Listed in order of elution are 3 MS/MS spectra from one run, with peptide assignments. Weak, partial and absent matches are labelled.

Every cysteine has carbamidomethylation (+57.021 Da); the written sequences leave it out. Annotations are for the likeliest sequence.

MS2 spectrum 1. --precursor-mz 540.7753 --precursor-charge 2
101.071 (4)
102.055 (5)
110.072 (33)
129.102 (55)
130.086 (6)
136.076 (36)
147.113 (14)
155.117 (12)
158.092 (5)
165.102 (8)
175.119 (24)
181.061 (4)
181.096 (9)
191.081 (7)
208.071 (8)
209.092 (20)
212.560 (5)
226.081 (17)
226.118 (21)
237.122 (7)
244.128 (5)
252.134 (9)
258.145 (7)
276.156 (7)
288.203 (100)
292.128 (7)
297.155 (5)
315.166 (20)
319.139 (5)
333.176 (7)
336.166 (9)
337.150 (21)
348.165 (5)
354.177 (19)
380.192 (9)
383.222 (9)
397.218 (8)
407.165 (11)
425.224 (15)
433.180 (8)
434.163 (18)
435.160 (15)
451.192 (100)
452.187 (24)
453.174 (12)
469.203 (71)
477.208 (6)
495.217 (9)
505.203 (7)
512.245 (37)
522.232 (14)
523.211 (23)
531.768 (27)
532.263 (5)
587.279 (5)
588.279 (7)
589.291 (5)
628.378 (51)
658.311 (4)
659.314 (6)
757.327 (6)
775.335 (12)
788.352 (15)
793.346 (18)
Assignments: -
Interpretation: none found

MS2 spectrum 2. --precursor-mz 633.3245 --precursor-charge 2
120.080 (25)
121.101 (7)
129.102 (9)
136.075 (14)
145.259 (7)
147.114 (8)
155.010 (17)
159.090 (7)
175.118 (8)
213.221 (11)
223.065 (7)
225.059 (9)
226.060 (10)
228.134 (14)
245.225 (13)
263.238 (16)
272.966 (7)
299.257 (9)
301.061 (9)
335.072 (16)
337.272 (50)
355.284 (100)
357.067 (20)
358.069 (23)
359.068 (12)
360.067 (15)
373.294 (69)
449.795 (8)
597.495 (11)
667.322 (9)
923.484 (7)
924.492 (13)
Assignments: -
Interpretation: unknown

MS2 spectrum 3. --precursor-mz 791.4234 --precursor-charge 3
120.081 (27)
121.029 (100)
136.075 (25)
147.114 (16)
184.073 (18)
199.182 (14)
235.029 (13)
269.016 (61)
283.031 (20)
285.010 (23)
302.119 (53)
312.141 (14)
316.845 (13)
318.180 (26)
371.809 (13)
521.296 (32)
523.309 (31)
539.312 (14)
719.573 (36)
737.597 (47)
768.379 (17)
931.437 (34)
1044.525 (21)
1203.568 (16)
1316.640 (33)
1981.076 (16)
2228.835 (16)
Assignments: -
Interpretation: unknown

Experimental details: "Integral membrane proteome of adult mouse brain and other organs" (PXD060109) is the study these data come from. Organism of origin: Mus musculus. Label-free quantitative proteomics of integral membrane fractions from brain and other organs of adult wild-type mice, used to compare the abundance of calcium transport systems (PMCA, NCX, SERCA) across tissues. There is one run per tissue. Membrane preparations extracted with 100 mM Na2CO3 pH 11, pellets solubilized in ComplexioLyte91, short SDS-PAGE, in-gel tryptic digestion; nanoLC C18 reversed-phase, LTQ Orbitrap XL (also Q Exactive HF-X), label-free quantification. Experimental condition: genotype: wild type; material: intestine; extract: integral membrane fraction (carbonate-extracted); time: adult. The digestion used trypsin.